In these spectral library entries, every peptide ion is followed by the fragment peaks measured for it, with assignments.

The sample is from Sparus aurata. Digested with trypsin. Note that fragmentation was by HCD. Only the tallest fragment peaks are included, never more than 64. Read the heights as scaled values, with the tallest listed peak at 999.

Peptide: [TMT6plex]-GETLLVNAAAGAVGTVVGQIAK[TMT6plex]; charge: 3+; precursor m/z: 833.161
100.841 33
138.381 39
149.916 34
158.092 65 NA-CO internal
173.131 42
186.086 119 NA internal
186.265 37
188.512 82
188.540 71
193.776 41
205.141 100
212.139 70
213.480 39
214.118 151 VN internal
230.170 255 intact tag
240.134 76 VGT-H2O internal
257.123 85 NAA internal
258.146 49 VGT internal
261.032 40
271.868 44
285.155 75 VNA internal
372.226 137
376.274 235 y1
421.760 321
444.802 38
445.276 96
447.312 394 y2
478.781 193
488.413 37
514.300 434
517.278 112 b3
534.906 39
549.816 144
560.396 152 y3
572.226 40
575.065 82
575.135 60
630.361 583 b4
715.451 73 a5
743.447 999 b5
745.473 246 y5
842.513 370 b6
844.544 219 y6
956.559 159 b7
957.550 69 b7 13C
1027.585 82 b8
1098.648 54
1306.198 39
1497.400 55
1563.128 46
1563.604 55
1692.010 64
1699.342 53
1734.603 50
1861.981 50
1973.603 60
Reliability: 0.99